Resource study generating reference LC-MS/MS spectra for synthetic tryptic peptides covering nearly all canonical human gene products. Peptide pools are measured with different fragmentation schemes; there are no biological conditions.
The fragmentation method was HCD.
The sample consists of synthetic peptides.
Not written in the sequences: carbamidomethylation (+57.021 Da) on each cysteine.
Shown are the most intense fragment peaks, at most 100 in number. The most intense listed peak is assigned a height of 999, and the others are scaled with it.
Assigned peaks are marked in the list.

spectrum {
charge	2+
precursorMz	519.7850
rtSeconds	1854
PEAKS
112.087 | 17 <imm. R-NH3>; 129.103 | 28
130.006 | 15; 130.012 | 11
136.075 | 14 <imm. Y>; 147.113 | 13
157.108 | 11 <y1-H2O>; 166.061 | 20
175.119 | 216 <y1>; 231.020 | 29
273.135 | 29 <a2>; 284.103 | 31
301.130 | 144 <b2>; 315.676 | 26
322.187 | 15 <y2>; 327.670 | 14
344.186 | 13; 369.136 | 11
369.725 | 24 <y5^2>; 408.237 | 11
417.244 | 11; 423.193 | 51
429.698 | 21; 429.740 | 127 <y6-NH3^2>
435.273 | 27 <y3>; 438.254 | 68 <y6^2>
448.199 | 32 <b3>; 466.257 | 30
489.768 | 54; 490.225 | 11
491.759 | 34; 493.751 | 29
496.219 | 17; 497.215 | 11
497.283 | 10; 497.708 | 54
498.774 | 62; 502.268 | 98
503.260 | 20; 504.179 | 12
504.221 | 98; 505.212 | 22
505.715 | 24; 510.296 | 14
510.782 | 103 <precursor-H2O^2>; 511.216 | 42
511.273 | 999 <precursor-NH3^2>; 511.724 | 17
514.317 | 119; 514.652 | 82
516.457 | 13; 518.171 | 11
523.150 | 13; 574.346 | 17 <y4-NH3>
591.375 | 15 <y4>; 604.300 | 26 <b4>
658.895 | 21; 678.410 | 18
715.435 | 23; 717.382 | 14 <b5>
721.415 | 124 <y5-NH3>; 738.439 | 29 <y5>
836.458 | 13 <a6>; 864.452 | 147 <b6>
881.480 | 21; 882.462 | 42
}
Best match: YHFRIFR
Chance of being right: 99%
Modified residues: none
Molecular formula: C51H71N15O9